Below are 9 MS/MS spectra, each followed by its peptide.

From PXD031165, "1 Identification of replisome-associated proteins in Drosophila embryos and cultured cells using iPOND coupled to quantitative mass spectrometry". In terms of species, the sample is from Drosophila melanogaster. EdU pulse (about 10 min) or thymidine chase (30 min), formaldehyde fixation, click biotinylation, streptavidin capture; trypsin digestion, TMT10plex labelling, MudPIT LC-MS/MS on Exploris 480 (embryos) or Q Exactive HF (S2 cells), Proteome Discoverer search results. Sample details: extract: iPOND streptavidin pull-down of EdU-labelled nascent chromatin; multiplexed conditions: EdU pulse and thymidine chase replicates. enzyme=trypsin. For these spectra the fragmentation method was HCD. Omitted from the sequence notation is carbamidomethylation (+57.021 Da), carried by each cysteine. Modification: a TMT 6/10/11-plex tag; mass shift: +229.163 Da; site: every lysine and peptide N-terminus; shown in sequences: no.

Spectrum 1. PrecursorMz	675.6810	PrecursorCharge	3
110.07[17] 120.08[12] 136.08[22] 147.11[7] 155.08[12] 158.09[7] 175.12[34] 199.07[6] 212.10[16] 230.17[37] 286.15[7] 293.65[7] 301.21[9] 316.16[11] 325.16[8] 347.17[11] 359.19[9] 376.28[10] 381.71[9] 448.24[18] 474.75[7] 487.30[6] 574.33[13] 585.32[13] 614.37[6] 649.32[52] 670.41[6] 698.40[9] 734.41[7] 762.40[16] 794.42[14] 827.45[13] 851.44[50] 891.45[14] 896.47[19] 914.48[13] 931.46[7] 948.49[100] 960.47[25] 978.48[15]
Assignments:
- y1 +R, 175.12
- y4 +ALQ, 487.30
- y5 +S, 574.33
- y7 +GY, 794.42
- y8 +G, 851.44
- y9 +P, 948.49
- y9^2+, 474.75
- b1 +A, 301.21
- b2 +M(ox), 448.24
- b4 +SN, 649.32
- b5 +L, 762.40
- b6 +E, 891.45
- b7 +S, 978.48
- y1-NH3, 158.09
- y2-NH3, 286.15
- y9-NH3, 931.46
- b4-CH4SO, 585.32
- b5-CH4SO, 698.40
- b6-CH4SO, 827.45
- b7-CH4SO, 914.48
- b7-H2O, 960.47
- a5, 734.41
- internal PG, 155.08
- internal PGG, 212.10
- imm Y, 136.08
- whole tag, 230.17
Matches:
1. AM(ox)SNLESVPGGYSALQR (0.99)
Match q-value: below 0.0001 | From protein: Ubiquilin-like protein (Ubqn, Q9VWD9)

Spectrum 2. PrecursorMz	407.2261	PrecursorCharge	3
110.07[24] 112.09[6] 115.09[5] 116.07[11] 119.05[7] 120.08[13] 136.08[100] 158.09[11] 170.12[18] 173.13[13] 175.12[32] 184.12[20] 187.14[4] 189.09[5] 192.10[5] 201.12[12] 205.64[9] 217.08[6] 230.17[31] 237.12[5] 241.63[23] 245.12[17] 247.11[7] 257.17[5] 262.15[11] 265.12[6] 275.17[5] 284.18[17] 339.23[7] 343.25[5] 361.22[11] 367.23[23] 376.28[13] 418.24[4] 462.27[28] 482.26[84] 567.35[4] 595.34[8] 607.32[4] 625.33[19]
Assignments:
- y1 +R, 175.12
- y2 +S, 262.15
- y3 +V, 361.22
- y4 +T, 462.27
- y5 +Y, 625.33
- b1 +H, 367.23
- b1^2+, 184.12
- b2 +D, 482.26
- b2^2+, 241.63
- b3 +I, 595.34
- y1-NH3, 158.09
- y2-NH3, 245.12
- y5-H2O, 607.32
- a1, 339.23
- a3, 567.35
- internal TV-CO, 173.13
- internal TV, 201.12
- internal YT-CO, 237.12
- internal YT-H2O, 247.11
- internal YT, 265.12
- imm H, 110.07
- imm R-NH3, 112.09
- imm Y, 136.08
- whole tag, 230.17
Matches:
1. HDIYTVSR (0.99)
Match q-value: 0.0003 | From protein: ATP-dependent RNA helicase SUV3 homolog, mitochondrial (Suv3, Q9VN03)

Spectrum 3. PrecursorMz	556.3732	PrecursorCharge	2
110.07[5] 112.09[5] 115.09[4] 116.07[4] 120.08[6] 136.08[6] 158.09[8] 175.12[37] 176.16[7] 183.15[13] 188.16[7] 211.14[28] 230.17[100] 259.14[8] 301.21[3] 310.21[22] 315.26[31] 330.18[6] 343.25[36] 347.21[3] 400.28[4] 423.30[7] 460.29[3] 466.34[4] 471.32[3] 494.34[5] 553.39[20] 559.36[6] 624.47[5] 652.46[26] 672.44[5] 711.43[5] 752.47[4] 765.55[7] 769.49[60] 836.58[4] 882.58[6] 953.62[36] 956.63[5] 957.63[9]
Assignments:
- y1 +R, 175.12
- y3 +AT, 347.21
- y4 +I, 460.29
- y5 +V, 559.36
- y6 +L, 672.44
- y7 +P, 769.49
- b1 +L, 343.25
- b3 +PL, 553.39
- b4 +V, 652.46
- b5 +I, 765.55
- b6 +A, 836.58
- y1-NH3, 158.09
- y2-NH3, 259.14
- y3-NH3, 330.18
- y7-NH3, 752.47
- a1, 315.26
- a4, 624.47
- internal PL-CO, 183.15
- internal PL, 211.14
- internal PLV, 310.21
- internal PLVI, 423.30
- internal PLVIA, 494.34
- imm R-NH3, 112.09
- whole tag, 230.17
Matches:
1. LPLVIATR (0.99)
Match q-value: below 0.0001 | From protein: Troponin C-akin-1 protein (Tina-1, Q9W0Y1)

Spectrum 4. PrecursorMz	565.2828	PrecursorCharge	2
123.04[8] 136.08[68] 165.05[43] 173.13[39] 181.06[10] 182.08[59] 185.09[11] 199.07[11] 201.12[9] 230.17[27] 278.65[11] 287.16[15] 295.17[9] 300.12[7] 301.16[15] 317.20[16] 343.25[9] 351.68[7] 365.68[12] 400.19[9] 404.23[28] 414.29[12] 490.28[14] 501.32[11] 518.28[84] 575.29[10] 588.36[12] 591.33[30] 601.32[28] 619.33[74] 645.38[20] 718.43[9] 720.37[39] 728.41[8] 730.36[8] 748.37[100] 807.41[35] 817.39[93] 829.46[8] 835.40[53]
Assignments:
- y1 +Y, 182.08
- y2 +L, 295.17
- b1 +S, 317.20
- b2 +S, 404.23
- b3 +N, 518.28
- b4 +T, 619.33
- b5 +E, 748.37
- b6 +S, 835.40
- b4-H2O, 601.32
- b5-H2O, 730.36
- b6-H2O, 817.39
- a3, 490.28
- a4, 591.33
- a5, 720.37
- a6, 807.41
- internal SL-CO, 173.13
- internal SL, 201.12
- imm Y, 136.08
- whole tag, 230.17
Matches:
1. SSNTESLY (0.99)
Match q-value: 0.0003 | From protein: LD45860p (REG, Q9V3P3)

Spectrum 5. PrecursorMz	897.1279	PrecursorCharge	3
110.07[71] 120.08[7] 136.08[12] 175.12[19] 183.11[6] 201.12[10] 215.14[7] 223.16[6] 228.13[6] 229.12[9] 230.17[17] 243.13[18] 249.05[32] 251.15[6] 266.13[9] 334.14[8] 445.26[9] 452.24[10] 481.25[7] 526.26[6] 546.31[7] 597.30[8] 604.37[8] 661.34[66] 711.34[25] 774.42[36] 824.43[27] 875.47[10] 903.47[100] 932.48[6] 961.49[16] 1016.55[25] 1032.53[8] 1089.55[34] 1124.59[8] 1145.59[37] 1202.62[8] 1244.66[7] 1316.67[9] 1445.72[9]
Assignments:
- y1 +R, 175.12
- y4 +YTS, 526.26
- y5 +A, 597.30
- y6 +N, 711.34
- y7 +L, 824.43
- y8 +H, 961.49
- y8^2+, 481.25
- y9 +A, 1032.53
- y10 +G, 1089.55
- y11 +L, 1202.62
- y12 +N, 1316.67
- y13 +E, 1445.72
- b2 +SQ, 445.26
- b3 +T, 546.31
- b4 +D, 661.34
- b5 +L, 774.42
- b6 +E, 903.47
- b7 +L, 1016.55
- b8 +E, 1145.59
- b9 +V, 1244.66
- a6, 875.47
- internal DL-CO, 201.12
- internal LE-CO, 215.14
- internal HL-CO, 223.16
- internal NL, 228.13
- internal DL, 229.12
- internal LE, 243.13
- internal HL, 251.15
- internal GAH, 266.13
- imm H, 110.07
- imm Y, 136.08
- whole tag, 230.17
Matches:
1. SQTDLELEVENLGAHLNAYTSR (0.99)
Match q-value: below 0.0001 | From protein: Mitochondrial-processing peptidase subunit beta (UQCR-C1, Q9VFF0)

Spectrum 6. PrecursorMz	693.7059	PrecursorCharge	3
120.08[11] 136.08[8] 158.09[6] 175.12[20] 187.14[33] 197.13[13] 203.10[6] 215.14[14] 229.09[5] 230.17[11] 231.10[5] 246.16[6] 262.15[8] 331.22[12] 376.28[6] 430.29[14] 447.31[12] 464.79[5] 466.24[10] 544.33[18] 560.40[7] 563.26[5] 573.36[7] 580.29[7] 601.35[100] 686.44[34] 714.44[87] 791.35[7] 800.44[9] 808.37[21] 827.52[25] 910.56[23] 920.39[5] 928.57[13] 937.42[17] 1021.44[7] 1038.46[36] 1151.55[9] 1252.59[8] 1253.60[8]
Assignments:
- y1 +R, 175.12
- y2 +S, 262.15
- y4 +GF, 466.24
- y5 +N, 580.29
- y7 +NN, 808.37
- y8 +E, 937.42
- y9 +T, 1038.46
- y10 +I, 1151.55
- y11 +T, 1252.59
- b1 +T, 331.22
- b2 +V, 430.29
- b3 +N, 544.33
- b4 +G, 601.35
- b5 +L, 714.44
- b6 +L, 827.52
- b7 +T, 928.57
- y1-NH3, 158.09
- y5-NH3, 563.26
- y7-NH3, 791.35
- y8-NH3, 920.39
- y9-NH3, 1021.44
- b7-H2O, 910.56
- a4, 573.36
- a5, 686.44
- internal LT-CO, 187.14
- internal LT-H2O, 197.13
- internal TE-CO, 203.10
- internal LT, 215.14
- internal NN, 229.09
- internal TE, 231.10
- imm F, 120.08
- whole tag, 230.17
- y11 iso1, 1253.60
Matches:
1. TVNGLLTITENNNGFSR (0.99)
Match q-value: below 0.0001 | From protein: GH07286p (Dmel\CG13850, Q9VD14)

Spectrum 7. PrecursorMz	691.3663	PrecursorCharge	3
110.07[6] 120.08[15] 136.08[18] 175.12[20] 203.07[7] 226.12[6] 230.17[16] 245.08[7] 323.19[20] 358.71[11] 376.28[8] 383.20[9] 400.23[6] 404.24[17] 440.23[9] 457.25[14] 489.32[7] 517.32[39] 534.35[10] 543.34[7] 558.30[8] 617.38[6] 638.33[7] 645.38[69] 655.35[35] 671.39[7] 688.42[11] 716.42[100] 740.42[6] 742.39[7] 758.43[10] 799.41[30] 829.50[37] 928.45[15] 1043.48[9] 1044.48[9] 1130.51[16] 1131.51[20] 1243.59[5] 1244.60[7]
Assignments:
- y1 +R, 175.12
- y3 +PQ, 400.23
- y4 +G, 457.25
- y5 +T, 558.30
- y6 +P, 655.35
- y7 +S, 742.39
- y8 +G, 799.41
- y9 +E, 928.45
- y10 +D, 1043.48
- y11 +S, 1130.51
- y12 +L, 1243.59
- b2 +SS, 404.24
- b3 +L, 517.32
- b4 +Q, 645.38
- b5 +A, 716.42
- b6 +L, 829.50
- y3-NH3, 383.20
- y4-NH3, 440.23
- y6-NH3, 638.33
- a3, 489.32
- a4, 617.38
- a5, 688.42
- internal SD, 203.07
- internal PQ, 226.12
- internal DE, 245.08
- whole tag, 230.17
- y10 iso1, 1044.48
- y11 iso1, 1131.51
- y12 iso1, 1244.60
Matches:
1. SSLQALLSDEGSPTGPQR (0.99)
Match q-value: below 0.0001 | From protein: LD20590p (vers, Q9VTT2)

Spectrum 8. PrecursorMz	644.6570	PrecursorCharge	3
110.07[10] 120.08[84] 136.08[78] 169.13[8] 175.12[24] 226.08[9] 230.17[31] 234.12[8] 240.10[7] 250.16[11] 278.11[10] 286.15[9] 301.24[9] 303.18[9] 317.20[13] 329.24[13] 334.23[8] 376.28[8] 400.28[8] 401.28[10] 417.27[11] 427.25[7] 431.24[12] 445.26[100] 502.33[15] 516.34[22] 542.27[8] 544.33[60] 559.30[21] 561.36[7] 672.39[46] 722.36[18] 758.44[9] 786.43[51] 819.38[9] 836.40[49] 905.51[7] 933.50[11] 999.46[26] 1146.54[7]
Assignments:
- y1 +R, 175.12
- y2 +Q, 303.18
- y3 +Q, 431.24
- y4 +Q, 559.30
- y5 +Y, 722.36
- y6 +N, 836.40
- y7 +Y, 999.46
- y8 +F, 1146.54
- b1 +S, 317.20
- b2 +Q, 445.26
- b3 +V, 544.33
- b4 +Q, 672.39
- b5 +N, 786.43
- b6 +F, 933.50
- y2-NH3, 286.15
- y4-NH3, 542.27
- y6-NH3, 819.38
- b2-H2O, 427.25
- a2, 417.27
- a3, 516.34
- a5, 758.44
- a6, 905.51
- internal YN, 278.11
- imm F, 120.08
- imm Y, 136.08
- whole tag, 230.17
Matches:
1. SQVQNFYNYQQQR (0.99)
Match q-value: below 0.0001 | From protein: CDK2-associated protein 1, isoform B (CDK2AP1, M9PEA2)

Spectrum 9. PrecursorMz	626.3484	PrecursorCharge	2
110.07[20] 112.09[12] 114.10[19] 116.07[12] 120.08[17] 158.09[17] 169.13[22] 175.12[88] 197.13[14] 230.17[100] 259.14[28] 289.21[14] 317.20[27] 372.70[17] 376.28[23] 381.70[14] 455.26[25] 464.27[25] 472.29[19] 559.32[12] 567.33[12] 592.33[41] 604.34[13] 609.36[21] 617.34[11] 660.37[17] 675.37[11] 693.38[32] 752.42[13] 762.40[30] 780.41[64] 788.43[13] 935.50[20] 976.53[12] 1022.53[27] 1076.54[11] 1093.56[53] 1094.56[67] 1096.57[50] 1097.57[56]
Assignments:
- y1 +R, 175.12
- y4 +PVT, 472.29
- y5 +S, 559.32
- y6 +T, 660.37
- y7 +Q, 788.43
- y8 +F, 935.50
- b1 +S, 317.20
- b2 +F, 464.27
- b3 +Q, 592.33
- b4 +T, 693.38
- b5 +S, 780.41
- b7 +PV, 976.53
- y1-NH3, 158.09
- y2-NH3, 259.14
- y4-NH3, 455.26
- b4-H2O, 675.37
- b5-H2O, 762.40
- a1, 289.21
- a5, 752.42
- parent-H2O^2+, 617.34
- internal PV-CO, 169.13
- internal PV, 197.13
- imm R-NH3, 112.09
- imm F, 120.08
- whole tag, 230.17
Matches:
1. SFQTSPVTR (0.99)
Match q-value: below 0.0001